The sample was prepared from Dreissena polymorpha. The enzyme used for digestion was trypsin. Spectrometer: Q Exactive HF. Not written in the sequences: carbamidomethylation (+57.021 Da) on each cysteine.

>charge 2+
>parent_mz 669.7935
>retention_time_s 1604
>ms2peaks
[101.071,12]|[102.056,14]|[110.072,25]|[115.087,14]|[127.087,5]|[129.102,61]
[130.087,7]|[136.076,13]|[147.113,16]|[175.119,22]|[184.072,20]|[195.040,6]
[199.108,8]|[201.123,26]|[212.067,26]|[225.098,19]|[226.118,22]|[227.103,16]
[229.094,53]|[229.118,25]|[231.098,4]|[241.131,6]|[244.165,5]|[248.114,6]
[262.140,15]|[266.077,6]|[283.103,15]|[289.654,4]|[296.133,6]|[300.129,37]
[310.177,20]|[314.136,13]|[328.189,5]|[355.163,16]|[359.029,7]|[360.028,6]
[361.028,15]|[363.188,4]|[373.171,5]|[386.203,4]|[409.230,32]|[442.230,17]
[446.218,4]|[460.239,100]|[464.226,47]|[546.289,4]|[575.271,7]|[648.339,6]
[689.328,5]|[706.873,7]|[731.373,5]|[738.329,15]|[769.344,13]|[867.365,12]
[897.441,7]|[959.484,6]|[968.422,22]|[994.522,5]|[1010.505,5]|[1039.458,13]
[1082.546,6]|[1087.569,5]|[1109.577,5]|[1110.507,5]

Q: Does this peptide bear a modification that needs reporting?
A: No reportable modification.

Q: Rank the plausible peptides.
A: NNAATEYDPTDK
Posterior probability: 0.99
Also possible: none close

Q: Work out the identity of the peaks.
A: 460.239 -> y4, 129.102 -> y1-18, 229.094 -> b2, 300.129 -> b3, 212.067 -> b2-17, 968.422 -> y8, 442.230 -> y4-18, 147.113 -> y1, 283.103 -> b3-17, 262.140 -> y2, 738.329 -> y6, 102.056 -> immonium E, 314.136 -> internal DPT, 136.076 -> immonium Y, 1039.458 -> y9, 867.365 -> y7, 575.271 -> y5, 130.087 -> y1-17, 373.171 -> internal AATE, 1110.507 -> y10, 363.188 -> y3

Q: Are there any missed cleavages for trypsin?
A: No missed cleavages.

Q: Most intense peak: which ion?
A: m/z 460.239 is assigned as y4, that is, the last 4 residues (PTDK), charge 1+.

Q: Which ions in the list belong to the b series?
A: b2 and b3.